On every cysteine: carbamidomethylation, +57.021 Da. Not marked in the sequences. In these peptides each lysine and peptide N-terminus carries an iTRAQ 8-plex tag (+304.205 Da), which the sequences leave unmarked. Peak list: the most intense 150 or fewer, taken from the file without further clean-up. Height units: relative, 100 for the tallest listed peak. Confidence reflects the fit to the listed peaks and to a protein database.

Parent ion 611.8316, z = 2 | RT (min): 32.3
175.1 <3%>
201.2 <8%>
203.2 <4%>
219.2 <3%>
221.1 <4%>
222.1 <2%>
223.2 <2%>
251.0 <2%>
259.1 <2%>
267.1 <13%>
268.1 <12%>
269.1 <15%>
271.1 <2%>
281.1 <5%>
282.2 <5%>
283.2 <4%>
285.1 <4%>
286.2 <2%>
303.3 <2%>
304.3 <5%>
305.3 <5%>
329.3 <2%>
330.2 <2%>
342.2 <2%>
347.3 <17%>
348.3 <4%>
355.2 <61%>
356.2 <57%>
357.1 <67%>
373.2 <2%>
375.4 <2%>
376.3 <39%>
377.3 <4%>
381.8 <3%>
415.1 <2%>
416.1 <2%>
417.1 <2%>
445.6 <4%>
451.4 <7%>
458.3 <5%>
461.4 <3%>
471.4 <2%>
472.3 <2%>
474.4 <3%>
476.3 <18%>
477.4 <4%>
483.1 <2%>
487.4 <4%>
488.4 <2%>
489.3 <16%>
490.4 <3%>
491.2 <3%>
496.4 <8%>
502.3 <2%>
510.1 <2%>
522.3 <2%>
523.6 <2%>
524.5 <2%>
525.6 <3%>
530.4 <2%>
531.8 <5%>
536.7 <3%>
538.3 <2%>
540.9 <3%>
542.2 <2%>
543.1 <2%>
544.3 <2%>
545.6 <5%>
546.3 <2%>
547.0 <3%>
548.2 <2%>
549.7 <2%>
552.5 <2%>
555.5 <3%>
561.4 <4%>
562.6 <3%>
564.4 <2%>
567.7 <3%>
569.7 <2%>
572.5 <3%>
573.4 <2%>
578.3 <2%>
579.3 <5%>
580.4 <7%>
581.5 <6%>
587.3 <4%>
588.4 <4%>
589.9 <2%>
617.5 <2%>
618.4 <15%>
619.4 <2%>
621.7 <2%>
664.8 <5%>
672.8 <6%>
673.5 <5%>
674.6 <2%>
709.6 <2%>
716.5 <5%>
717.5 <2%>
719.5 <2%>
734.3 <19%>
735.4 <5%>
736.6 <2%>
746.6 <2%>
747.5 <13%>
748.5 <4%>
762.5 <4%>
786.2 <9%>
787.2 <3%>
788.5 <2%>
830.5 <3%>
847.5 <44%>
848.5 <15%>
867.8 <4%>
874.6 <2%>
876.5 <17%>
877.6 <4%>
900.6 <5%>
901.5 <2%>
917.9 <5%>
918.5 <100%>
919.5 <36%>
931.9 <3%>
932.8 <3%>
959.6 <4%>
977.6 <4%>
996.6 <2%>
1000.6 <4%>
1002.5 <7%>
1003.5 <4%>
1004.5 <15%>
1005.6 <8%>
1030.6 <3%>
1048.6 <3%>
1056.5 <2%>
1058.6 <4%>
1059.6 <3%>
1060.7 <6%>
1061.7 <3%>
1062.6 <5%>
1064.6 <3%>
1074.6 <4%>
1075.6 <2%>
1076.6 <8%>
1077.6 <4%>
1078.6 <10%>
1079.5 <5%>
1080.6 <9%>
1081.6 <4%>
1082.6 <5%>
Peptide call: ALEEETAR
Confidence: very strong
Formula: C44[13C]7H87N14[15N]O19 | Error: -1.7 ppm | Bonds covered: 7 of 7 | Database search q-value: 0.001 | From protein: Membrane-associated phosphatidylinositol transfer protein 1 (Pitpnm1, Q5U2N3) | Observed mass: 1221.649 Da
Peak identities: 175.1 y1, 330.2 y3-NH3, 347.3 y3, 376.3 b1, 377.3 b1 13C, 458.3 y4-H2O, 461.4 a2, 471.4 b2-H2O, 476.3 y4, 477.4 y4 13C, 489.3 b2, 490.4 b2 13C, 587.3 y5-H2O, 618.4 b3, 619.4 b3 13C, 734.3 y6, 735.4 y6 13C, 747.5 b4, 748.5 b4 13C, 847.5 y7, 848.5 y7 13C, 876.5 b5, 877.6 b5 13C, 959.6 b6-H2O, 977.6 b6, 1030.6 b7-H2O, 1048.6 b7

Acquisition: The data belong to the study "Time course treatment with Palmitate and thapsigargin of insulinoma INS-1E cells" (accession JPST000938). Sample source (organism): Rattus rattus. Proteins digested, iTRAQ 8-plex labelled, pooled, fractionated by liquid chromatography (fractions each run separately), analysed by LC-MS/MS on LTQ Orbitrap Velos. Digestion protease: trypsin. The spectra come from LTQ Orbitrap Velos, and fragmentation was by CID. Fragment tolerance: 0.5 m/z.